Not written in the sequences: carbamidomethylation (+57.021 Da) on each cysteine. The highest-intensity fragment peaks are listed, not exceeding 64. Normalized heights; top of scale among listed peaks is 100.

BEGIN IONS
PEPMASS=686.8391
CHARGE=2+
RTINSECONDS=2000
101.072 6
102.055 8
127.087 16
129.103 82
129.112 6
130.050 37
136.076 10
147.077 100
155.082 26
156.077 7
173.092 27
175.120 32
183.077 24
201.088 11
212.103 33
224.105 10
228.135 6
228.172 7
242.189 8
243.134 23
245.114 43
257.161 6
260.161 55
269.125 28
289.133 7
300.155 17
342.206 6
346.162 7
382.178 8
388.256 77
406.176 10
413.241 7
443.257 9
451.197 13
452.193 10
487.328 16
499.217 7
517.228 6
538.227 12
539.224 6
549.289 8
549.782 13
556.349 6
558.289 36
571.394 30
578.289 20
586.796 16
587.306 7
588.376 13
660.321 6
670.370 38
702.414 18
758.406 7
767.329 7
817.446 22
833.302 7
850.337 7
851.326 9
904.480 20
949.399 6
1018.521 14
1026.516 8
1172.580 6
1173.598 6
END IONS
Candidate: EAGPNSDNTVKLQ
ID confidence: 0.99
Formula: C56H93N17O23
Monoisotopic mass: 1371.6630 Da
Precursor error: +0.5 ppm
Matched intensity: 61%
Bonds covered: 11 of 12
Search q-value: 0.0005
Observed mass: 1371.664 Da
Cleavage: one end was not made by the enzyme
Stretches of unproven order: E1-A2
Labelled peaks: y1 (147.077); y2 (260.161); y3 (388.256); y4 (487.328); y5 (588.376); y6 (702.414); y7 (817.446); y8 (904.480); y9 (1018.521); y10 2+ (558.289); y11 (1172.580); y11 2+ (586.796); b2 (201.088); y1-NH3 (130.050); y2-NH3 (243.134); y10-H2O 2+ (549.289); y10-NH3 2+ (549.782); y11-NH3 2+ (578.289); b2-H2O (183.077); b5-H2O (451.197); b6-H2O (538.227); a1 (102.055); a2 (173.092); internal GP-CO (127.087); internal GP (155.082); internal PN (212.103); internal VK (228.172); internal KL (242.189); internal GPN (269.125); imm. Q (101.072)

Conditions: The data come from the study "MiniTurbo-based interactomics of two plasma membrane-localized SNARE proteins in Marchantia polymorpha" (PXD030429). This one is from Marchantia polymorpha. Enzyme: trypsin. Instrument: Q Exactive, HCD.